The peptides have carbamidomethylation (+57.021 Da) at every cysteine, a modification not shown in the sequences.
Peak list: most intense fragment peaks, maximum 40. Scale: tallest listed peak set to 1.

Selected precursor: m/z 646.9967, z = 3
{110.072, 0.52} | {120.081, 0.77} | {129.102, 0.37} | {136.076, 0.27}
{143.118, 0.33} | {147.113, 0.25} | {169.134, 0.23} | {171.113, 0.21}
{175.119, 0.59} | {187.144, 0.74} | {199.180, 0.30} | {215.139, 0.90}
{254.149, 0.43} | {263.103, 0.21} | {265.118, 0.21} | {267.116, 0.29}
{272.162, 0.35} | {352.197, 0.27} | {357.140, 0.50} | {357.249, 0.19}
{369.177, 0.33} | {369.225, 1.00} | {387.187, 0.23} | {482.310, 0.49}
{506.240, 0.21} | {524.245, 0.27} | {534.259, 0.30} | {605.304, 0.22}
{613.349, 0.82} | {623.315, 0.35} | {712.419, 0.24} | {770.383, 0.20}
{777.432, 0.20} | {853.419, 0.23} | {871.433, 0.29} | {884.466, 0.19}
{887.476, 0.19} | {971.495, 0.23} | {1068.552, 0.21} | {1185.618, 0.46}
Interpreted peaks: {"y1 +R": 175.119, "y3 +PP": 369.225, "y4 +L": 482.310, "y5 +M": 613.349, "y6 +V": 712.419, "y8 +GD": 884.466, "y9 +S": 971.495, "y10 +P": 1068.552, "b5": 524.245, "b6 +V": 623.315, "b7 +F": 770.383, "b8 +T": 871.433, "y3-NH3": 352.197, "b5-H2O": 506.240, "b6-H2O": 605.304, "b8-H2O": 853.419, "int. PSGD": 357.140, "imm. H": 110.072, "imm. F": 120.081}
Peptide call: ESGHLVFTPSGDVMLPPR
Confidence in the match: confident
Calculated monoisotopic mass: 1937.9669 Da
Order not fixed by the main ion series: E1-L5, G11-D12

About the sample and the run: Organisms in this study: Spodoptera frugiperda and Trichoplusia ni. Sample conditions: strain: Sf21; material: cells; extract: tryptic peptides, high pH reversed-phase prefractionated; method: MaxQuant Andromeda peak list, HCD FTMS. The enzyme used for digestion was trypsin. Where isotope peaks gave a fragment's charge, it was converted to its singly charged m/z.